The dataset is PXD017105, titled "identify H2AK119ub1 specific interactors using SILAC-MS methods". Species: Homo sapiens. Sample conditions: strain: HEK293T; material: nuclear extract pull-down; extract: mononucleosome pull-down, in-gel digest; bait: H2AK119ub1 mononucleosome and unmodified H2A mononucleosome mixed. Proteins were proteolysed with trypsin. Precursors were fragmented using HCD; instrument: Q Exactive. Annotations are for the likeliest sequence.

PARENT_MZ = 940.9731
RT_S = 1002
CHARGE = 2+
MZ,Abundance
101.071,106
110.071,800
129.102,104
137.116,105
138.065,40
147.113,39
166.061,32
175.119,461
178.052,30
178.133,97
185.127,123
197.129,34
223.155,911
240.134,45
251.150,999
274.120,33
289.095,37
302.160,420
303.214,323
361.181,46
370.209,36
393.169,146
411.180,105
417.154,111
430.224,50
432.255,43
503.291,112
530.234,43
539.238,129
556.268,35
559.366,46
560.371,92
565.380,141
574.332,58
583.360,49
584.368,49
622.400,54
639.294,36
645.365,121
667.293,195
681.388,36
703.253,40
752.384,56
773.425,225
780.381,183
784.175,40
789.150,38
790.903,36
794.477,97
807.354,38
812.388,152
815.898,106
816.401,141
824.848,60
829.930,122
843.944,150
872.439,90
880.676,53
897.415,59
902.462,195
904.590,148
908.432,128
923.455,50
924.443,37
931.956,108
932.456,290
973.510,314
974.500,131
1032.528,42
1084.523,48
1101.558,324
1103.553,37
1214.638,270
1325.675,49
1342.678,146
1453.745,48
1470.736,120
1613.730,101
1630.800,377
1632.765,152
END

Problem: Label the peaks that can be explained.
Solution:
175.119	y1
303.214	y2
432.255	y3
503.291	y4
574.332	y5
645.365	y6
773.425	y7
902.462	y8
973.510	y9
1101.558	y10
1214.638	y11
1630.800	y14
815.898	y14²⁺
872.439	y15²⁺
251.150	b2
411.180	b3
539.238	b4
667.293	b5
780.381	b6
908.432	b7
1084.523	y10-NH3
1325.675	y12-NH3
1453.745	y13-NH3
393.169	b3-H2O
223.155	a2
752.384	a6
931.956	p-H2O²⁺
932.456	p-NH3²⁺
274.120	int. LC[Carbamidomethyl]
289.095	int. C[Carbamidomethyl]Q
370.209	int. QQL
417.154	int. C[Carbamidomethyl]QQ
530.234	int. LC[Carbamidomethyl]QQ
101.071	immonium Q
110.071	immonium H
816.401	y14²⁺+i

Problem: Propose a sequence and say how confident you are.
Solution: {"HLC[Carbamidomethyl]QQLQAEQAAAEKR": "99%"}

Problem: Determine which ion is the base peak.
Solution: It is b2 at m/z 251.150: the first 2 residues (HL), charge 1+.

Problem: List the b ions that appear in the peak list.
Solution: b2, b3, b4, b5, b6 and b7.